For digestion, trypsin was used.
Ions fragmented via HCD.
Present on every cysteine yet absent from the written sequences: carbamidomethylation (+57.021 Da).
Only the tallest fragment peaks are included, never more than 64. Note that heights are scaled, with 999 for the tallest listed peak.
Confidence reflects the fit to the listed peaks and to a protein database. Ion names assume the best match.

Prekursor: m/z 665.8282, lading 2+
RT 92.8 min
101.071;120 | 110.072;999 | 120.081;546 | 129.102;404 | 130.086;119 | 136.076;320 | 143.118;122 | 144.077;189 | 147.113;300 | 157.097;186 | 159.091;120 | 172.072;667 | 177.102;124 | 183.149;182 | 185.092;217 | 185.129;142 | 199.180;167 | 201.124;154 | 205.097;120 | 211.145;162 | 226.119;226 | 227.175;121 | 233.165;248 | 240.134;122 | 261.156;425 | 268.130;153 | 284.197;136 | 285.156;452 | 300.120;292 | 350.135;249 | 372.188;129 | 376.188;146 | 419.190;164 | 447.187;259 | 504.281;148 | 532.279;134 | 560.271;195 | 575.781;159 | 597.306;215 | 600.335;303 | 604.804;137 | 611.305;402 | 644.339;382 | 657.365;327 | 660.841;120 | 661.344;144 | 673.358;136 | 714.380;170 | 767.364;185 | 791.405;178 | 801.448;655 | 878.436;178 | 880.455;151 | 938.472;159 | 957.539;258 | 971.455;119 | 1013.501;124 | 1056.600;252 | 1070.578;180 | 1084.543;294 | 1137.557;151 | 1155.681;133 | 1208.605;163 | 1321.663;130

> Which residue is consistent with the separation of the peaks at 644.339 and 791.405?
The distance between the peaks is 147.066, which fits the residue mass of phenylalanine (F), 147.068.

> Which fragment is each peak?
- 147.113: y(1) +K
- 261.156: y(2) +N
- 644.339: y(6)
- 791.405: y(7) +F
- 878.436: y(8) +S
- 205.097: b(2) +GF
- 129.102: y(1)-H2O
- 130.086: y(1)-NH3
- 372.188: y(3)-NH3
- 177.102: a(2)
- 101.071: Imm-Q
- 120.081: Imm-F

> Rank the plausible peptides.
* GFTFSFPASQNK (prob. 99%)